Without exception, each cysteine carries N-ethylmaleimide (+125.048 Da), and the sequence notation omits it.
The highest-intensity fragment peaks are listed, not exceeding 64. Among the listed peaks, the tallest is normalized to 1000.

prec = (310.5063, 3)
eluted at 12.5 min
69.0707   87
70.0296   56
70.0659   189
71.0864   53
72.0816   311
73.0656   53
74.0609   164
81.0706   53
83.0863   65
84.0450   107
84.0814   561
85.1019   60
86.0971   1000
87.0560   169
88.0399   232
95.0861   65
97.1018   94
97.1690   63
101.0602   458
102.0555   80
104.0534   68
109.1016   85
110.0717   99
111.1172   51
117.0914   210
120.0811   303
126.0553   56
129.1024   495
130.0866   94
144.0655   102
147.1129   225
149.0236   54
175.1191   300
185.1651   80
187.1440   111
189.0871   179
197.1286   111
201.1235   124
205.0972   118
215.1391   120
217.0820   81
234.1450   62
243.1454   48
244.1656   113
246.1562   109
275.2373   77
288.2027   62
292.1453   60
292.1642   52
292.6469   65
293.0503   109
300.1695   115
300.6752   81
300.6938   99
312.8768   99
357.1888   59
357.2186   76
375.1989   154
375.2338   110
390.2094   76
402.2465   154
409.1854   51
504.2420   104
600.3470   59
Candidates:
1. DTLNKNPK, probability 85%
PTMs: none | Monoisotopic mass: 928.4978 Da | Bond coverage: 4 of 7 | Order not fixed by the main ion series: D1-T2, N4-N6
Peaks accounted for:
147.1129  y(1)
74.0609  y(1)^2
244.1656  y(2)
600.3470  y(5)
300.6752  y(5)^2
357.2186  y(6)^2
217.0820  b(2)
129.1024  y(1)-H2O
130.0866  y(1)-NH3
292.1642  y(5)-NH3^2
88.0399  a(1)
189.0871  a(2)
357.1888  internal NKN
70.0659  imm. P
84.0814  imm. K-NH3
86.0971  imm. L/I
87.0560  imm. N

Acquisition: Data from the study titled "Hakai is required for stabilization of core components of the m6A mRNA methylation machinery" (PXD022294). Source species: Drosophila melanogaster. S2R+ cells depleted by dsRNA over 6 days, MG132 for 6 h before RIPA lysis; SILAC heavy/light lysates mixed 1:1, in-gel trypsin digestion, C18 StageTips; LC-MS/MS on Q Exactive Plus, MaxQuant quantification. Experimental condition: strain: S2R+; material: cells; genotype: control knockdown (lacZ dsRNA). The peptides come from proteins digested with trypsin. The spectra come from Q Exactive Plus, and fragmentation was by HCD.